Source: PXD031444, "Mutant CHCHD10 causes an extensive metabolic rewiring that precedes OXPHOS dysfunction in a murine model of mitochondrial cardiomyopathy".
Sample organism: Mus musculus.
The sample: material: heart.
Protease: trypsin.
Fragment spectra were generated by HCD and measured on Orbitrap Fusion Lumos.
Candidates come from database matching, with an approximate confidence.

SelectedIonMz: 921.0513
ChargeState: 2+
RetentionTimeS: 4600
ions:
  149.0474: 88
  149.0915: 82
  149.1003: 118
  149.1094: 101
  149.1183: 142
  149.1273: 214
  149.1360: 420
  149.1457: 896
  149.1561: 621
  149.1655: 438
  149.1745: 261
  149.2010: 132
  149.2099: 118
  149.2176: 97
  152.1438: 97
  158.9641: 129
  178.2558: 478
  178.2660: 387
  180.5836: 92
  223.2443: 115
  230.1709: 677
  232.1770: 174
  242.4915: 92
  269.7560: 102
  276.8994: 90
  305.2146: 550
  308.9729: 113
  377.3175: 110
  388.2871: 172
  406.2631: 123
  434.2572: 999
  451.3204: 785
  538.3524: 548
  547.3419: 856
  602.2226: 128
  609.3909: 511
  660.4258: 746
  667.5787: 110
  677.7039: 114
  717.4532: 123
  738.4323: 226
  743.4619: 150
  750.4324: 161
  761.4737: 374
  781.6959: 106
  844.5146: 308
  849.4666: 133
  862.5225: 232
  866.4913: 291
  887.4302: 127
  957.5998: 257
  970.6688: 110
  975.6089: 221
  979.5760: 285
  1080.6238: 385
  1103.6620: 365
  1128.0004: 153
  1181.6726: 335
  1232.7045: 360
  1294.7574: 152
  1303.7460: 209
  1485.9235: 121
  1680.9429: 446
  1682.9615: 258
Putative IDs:
- [+304.2071]-ELLTTLQEASK[+304.2071] (high, 99%)
Modifications: a TMTpro tag on the N-terminus and a TMTpro tag on K11
Monoisotopic mass: 1840.0803 Da
Mass error: +4.2 ppm
Bond coverage: 10 of 10
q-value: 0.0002
Protein match: Tetratricopeptide repeat protein 38 (Ttc38, A3KMP2)
Neutral mass: 1840.088 Da
Residues whose order the peaks leave open: none
Fragment assignments: 305.21 is intact tag; 406.26 is a1; 434.26 is b1; 451.32 is y1; 538.35 is y2; 547.34 is b2; 609.39 is y3; 660.43 is b3; 738.43 is y4; 743.46 is b4-H2O; 761.47 is b4; 844.51 is b5-H2O; 849.47 is y5-NH3; 862.52 is b5; 866.49 is y5; 957.60 is b6-H2O; 975.61 is b6; 979.58 is y6; 1080.62 is y7; 1103.66 is b7; 1181.67 is y8; 1232.70 is b8; 1294.76 is y9; 1303.75 is b9